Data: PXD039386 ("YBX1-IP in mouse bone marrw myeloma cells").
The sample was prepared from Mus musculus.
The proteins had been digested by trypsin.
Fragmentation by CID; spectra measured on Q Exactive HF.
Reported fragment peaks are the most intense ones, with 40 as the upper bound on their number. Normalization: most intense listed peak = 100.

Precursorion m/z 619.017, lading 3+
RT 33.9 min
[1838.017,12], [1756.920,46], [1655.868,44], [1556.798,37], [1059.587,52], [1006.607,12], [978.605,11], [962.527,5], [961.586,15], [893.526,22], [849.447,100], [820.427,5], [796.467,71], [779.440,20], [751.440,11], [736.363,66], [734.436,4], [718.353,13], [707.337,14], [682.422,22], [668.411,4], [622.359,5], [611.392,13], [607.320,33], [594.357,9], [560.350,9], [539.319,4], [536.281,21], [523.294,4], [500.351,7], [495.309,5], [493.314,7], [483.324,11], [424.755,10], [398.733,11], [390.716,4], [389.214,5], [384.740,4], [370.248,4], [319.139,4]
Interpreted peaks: y4 at 389.21, y5 at 536.28, y6 at 607.32, y7 at 736.36, y8 at 849.45, y9 at 962.53, y10 at 1059.59, b3 at 370.25, b4 at 483.32, b5 at 611.39, b6 at 682.42, b7 at 796.47, b7++ at 398.73, b8 at 893.53, b9 at 1006.61, b10++ at 560.35, y7-H2O at 718.35, b5-NH3 at 594.36, b7-NH3 at 779.44, a9 at 978.61, FGN internal at 319.14
Peptide: KQLLQANPILEAFGNAK
Confidence: high, 99%
Modified residues: none; Elemental formula: C84H139N23O24; Intensity explained: 68%; Backbone bonds with an ion: 11 of 16; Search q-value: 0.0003; Protein match: Myosin-11 (Myh11, O08638); Protein's organism: Mus musculus; Specificity: one end was not made by the enzyme